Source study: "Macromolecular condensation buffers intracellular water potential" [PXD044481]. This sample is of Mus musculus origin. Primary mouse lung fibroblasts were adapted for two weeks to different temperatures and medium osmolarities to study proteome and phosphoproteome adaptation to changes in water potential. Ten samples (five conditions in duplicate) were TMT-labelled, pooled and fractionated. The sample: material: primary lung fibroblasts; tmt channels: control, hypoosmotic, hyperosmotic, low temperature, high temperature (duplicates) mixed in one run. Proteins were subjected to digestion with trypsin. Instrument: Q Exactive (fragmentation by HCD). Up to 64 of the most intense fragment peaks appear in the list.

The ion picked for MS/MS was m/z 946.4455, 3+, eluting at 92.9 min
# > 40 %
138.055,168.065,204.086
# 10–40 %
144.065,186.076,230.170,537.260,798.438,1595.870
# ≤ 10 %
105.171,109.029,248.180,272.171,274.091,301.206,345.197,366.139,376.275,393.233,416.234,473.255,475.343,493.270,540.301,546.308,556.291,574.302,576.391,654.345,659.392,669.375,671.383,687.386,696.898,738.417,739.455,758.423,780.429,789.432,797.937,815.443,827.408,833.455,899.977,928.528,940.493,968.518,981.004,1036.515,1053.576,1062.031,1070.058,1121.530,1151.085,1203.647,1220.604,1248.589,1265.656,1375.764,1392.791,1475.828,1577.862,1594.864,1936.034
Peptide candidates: {"[+229.1629]-YFNYTVK[+229.1629] plus an N-glycan near 1445 Da; its composition is open": "90%"}
Observed mass: 2836.315 Da
Identified fragments: 138.055 -> HexNAc fragment; 144.065 -> HexNAc fragment; 168.065 -> HexNAc-2H2O; 186.076 -> HexNAc-H2O; 204.086 -> HexNAc; 230.170 -> cleaved tag; 366.139 -> HexHexNAc; 376.275 -> y1; 393.233 -> b1; 475.343 -> y2; 540.301 -> b2; 576.391 -> y3; 654.345 -> b3; 696.898 -> Y0 2+; 739.455 -> y4; 798.438 -> Y1 2+; 899.977 -> Y2 2+; 981.004 -> Y3 2+; 1062.031 -> Y4 2+; 1392.791 -> Y0; 1595.870 -> Y1